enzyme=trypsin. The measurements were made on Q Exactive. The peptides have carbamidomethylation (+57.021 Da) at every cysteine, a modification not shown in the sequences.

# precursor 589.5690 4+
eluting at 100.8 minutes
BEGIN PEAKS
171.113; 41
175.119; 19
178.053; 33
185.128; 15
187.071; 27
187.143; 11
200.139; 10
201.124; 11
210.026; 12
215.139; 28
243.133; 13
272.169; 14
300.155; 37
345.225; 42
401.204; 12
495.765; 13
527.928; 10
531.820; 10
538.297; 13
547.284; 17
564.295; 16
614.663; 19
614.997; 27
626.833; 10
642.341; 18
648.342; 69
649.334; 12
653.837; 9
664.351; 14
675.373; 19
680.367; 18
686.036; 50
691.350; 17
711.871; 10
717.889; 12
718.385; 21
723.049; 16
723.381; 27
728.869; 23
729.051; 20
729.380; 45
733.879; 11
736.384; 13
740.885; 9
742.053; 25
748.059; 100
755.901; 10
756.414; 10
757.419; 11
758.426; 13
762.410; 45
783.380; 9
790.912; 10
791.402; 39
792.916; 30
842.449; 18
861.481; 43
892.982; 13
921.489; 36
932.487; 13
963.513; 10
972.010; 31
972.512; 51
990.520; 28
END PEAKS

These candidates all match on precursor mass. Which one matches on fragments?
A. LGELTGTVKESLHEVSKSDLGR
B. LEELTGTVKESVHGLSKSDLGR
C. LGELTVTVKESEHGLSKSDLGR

A fits best. Matching b and y ions: 23 for A, 8 for B and 15 for C.

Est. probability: 99%
Ions assigned: 171.113 [b2]; 175.119 [y1]; 187.071 [internal-GE]; 187.143 [internal-LT-CO]; 201.124 [internal-TV]; 215.139 [internal-LT]; 243.133 [internal-EL]; 300.155 [b3]; 345.225 [y3]; 401.204 [internal-GELT]; 495.765 [y9^2]; 547.284 [y5]; 564.295 [y10^2]; 614.663 [y17^3]; 614.997 [y17^3 isotope]; 648.342 [y18^3]; 664.351 [y12^2]; 675.373 [y6]; 686.036 [y19^3]; 728.869 [y13^2]; 729.051 [y20^3]; 729.380 [y20^3 isotope]; 748.059 [y21^3]; 762.410 [y7]; 792.916 [y14^2]; 842.449 [y15^2]; 861.481 [y8]; 892.982 [y16^2]; 921.489 [y17^2]; 972.010 [y18^2]; 972.512 [y9-H2O]; 990.520 [y9]